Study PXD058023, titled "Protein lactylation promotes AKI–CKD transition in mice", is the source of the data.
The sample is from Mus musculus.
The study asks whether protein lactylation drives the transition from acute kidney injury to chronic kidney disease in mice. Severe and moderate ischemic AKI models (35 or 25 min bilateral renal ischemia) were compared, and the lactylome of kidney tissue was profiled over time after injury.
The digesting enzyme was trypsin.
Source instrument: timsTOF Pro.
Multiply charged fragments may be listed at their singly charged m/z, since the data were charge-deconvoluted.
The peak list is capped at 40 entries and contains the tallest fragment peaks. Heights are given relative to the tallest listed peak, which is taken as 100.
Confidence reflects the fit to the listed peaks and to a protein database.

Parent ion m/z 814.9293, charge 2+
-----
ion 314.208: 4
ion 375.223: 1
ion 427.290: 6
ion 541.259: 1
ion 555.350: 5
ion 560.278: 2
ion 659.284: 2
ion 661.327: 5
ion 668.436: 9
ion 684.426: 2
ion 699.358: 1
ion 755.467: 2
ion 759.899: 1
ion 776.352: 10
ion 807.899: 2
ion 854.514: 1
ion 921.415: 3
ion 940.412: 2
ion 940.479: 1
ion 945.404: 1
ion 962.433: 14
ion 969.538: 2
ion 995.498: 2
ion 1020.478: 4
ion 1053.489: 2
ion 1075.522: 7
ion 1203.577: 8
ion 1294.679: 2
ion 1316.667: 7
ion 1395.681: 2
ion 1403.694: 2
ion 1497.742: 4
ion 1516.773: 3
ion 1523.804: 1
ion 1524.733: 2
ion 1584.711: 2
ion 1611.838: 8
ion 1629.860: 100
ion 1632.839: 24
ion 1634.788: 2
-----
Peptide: RVNLAIWDTAGQER
Conf.: 90%
Other contenders: nothing close
Modifications: none
Molecular formula: C70H113N23O22
Calculated mass: 1627.8431 Da
Precursor error: +0.6 ppm
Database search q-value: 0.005
Protein match: Ras-related protein Rab-21 (Rab21, P35282)
Order not shown by the fragments: R1-A5, A10-R14
Labelled peaks:
560.28 → y5
661.33 → y6
776.35 → y7
945.40 → y8-NH3
962.43 → y8
1075.52 → y9